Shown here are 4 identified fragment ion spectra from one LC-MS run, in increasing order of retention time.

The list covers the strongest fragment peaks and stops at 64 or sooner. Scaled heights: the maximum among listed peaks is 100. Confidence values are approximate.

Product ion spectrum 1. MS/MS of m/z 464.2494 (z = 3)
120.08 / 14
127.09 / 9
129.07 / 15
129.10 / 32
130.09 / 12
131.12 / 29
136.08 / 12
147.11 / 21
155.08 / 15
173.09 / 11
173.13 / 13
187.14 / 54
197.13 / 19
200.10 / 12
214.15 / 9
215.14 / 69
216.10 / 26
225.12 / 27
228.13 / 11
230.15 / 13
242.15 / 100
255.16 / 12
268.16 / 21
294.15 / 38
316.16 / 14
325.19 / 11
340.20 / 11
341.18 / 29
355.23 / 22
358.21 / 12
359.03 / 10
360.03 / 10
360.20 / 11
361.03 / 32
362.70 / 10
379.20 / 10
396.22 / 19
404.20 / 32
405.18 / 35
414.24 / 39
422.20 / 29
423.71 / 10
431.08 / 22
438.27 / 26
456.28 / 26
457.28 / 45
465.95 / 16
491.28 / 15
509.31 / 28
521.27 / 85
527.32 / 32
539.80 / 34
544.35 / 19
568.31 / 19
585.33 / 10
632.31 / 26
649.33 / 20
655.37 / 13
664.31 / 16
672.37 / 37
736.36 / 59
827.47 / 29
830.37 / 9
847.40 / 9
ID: LQLTAQSQVQM[+15.9949]K, probability 99%
Species: Homo sapiens
Neutral mass: 1389.726 Da
Fragment annotation: 242.15: b2; 521.27: y4; 215.14: int LT; 736.36: y6; 187.14: int LT-CO; 457.28: y4-CH4SO; 414.24: int QLTA; 294.15: y2; 672.37: y6-CH4SO; 405.18: y3-NH3; 404.20: y3-H2O; 527.32: b5; 129.10: y1-H2O; 422.20: y3; 509.31: b5-H2O; 225.12: b2-NH3; 438.27: b4-H2O; 456.28: b4; 216.10: int QS; 632.31: y5-NH3; 355.23: b3; 147.11: y1; 649.33: y5; 197.13: int LT-H2O; 155.08: int TA-H2O; 230.15: y2-CH4SO; 130.09: y1-NH3; 358.21: y3-CH4SO; 200.10: int AQ; 228.13: int QV; 173.09: int TA; 423.71: y7-H2O^2; 585.33: y5-CH4SO; 847.40: y7-NH3; 214.15: a2

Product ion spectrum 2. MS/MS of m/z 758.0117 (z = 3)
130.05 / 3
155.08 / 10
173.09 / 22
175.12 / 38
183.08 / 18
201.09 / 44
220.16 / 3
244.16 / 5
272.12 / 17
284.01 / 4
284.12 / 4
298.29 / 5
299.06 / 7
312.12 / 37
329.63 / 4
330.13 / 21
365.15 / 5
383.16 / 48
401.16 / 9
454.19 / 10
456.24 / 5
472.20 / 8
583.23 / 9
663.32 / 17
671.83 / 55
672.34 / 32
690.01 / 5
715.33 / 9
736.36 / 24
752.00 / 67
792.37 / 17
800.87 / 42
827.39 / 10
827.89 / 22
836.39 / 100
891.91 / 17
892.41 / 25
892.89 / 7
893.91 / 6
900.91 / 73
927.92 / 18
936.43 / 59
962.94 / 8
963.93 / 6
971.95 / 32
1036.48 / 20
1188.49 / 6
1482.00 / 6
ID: EAEAAEAEEPWGEEAREGRR, probability 90%
Species: Homo sapiens
Neutral mass: 2271.013 Da
Fragment annotation: 836.39: y14^2; 900.91: y15^2; 752.00: prec-H2O^3; 936.43: y16^2; 671.83: y11^2; 383.16: b4-H2O; 201.09: b2; 800.87: y13^2; 175.12: y1; 312.12: b3-H2O; 971.95: y17^2; 892.41: y15-NH3^2; 736.36: y12^2; 827.89: y14-NH3^2; 173.09: a2; 330.13: b3; 1036.48: y18^2; 183.08: b2-H2O; 927.92: y16-NH3^2; 891.91: y15-H2O^2; 272.12: int AEA; 663.32: y11-NH3^2; 792.37: y13-NH3^2; 827.39: y14-H2O^2; 454.19: b5-H2O; 583.23: b6-H2O; 401.16: b4; 962.94: y17-H2O^2; 472.20: b5

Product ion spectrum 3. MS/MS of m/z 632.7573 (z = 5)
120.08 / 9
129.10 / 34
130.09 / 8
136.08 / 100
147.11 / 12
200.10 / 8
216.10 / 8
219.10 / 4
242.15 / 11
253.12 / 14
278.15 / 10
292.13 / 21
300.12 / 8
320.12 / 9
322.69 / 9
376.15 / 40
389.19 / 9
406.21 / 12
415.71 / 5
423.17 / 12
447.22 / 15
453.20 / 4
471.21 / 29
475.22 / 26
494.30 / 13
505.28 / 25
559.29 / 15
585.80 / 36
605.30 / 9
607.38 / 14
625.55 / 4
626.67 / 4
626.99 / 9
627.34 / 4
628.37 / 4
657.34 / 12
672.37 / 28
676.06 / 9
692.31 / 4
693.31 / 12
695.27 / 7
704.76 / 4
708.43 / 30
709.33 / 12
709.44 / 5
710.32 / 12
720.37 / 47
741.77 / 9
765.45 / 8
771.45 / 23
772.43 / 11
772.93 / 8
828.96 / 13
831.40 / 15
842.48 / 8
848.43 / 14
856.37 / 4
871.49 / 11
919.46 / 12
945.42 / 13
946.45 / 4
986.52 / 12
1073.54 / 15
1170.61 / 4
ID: GMKELLVATKINSSAIKLQLTAQSQVQMK via the M+1 peak, probability 90%
Species: Homo sapiens
Neutral mass: 3158.750 Da (M+1 peak)
Fragment annotation: 720.37: y6; 129.10: y1-H2O; 672.37: b6; 505.28: y4; 771.45: b7; 559.29: b5; 831.40: y7-NH3; 848.43: y7; 828.96: b16^2; 147.11: y1; 406.21: y3; 919.46: y8; 772.43: b15^2; 278.15: y2; 676.06: b19^3; 389.19: y3-NH3; 130.09: y1-NH3; 842.48: b8; 415.71: y7-H2O^2

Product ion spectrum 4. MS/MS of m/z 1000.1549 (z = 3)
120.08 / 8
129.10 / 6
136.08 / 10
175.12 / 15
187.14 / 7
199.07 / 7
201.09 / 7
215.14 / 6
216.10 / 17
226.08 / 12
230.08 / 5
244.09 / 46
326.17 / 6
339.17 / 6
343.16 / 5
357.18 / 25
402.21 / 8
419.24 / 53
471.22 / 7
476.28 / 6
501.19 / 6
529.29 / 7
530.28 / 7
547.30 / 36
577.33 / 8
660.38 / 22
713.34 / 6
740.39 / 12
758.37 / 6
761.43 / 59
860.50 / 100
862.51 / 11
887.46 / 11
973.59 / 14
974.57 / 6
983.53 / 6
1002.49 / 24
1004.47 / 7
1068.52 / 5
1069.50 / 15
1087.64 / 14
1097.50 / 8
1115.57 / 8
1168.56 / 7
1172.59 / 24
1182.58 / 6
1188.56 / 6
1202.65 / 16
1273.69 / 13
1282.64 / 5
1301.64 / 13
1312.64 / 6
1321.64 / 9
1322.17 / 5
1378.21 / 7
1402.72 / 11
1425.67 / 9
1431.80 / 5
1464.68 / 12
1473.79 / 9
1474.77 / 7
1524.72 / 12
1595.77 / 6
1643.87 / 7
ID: NELNEDEILHFAVAEADNIVTLQPFR via the M+1 peak, probability 90%
Species: Homo sapiens
Neutral mass: 2997.443 Da (M+1 peak)
Fragment annotation: 860.50: y7; 761.43: y6; 419.24: y3; 244.09: b2; 547.30: y4; 357.18: b3; 660.38: y5; 216.10: a2; 1202.65: y10; 1069.50: b19^2; 175.12: y1; 973.59: y8; 1273.69: y11; 226.08: b2-H2O; 1524.72: b13; 1402.72: y12; 887.46: y16-NH3^2; 1425.67: b12; 402.21: y3-NH3; 120.08: immonium F; 1643.87: y15; 529.29: y4-H2O; 201.09: int AE; 530.28: y4-NH3; 471.22: b4; 187.14: int TL-CO; 1312.64: y23-NH3^2; 215.14: int TL; 713.34: b12^2; 339.17: b3-H2O; 1595.77: b14; 343.16: int DNI; 230.08: int DN

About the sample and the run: The analysed material came from Homo sapiens. Digest: trypsin. Dissociation method: HCD.